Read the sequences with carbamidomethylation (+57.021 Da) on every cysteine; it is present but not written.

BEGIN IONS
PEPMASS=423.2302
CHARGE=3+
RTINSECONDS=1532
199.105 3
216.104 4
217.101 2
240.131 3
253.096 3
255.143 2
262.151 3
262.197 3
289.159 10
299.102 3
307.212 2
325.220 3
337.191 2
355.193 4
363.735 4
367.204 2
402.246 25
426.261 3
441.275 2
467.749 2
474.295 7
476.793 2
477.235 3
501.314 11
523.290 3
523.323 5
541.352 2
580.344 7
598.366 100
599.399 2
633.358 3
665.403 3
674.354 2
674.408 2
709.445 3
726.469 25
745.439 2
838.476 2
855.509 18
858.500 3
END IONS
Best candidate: WEPEKPVLGGR - confident
Mods: none
Molecular formula: C58H90N16O16
Theoretical neutral mass: 1266.6721 Da
Precursor error: -2.6 ppm
Bond coverage: 6 of 10
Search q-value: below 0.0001
Protein match: LPS-assembly protein LptD (lptD, A0A0H3CA88)
Position in protein: 431-441
Taxon: Caulobacter vibrioides
Labelled peaks: y3 at 289.159, y7 2+ at 363.735, y4 at 402.246, y5 at 501.314, y6 at 598.366, y7-NH3 at 709.445, y7 at 726.469, y8-NH3 at 838.476, y8 at 855.509

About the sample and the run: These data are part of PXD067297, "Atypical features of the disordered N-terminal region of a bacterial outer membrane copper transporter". The specimen is from Caulobacter vibrioides NA1000. Sample conditions: strain: NA1000; medium: PYE. Proteolysis: trypsin. Data acquired on timsTOF Pro.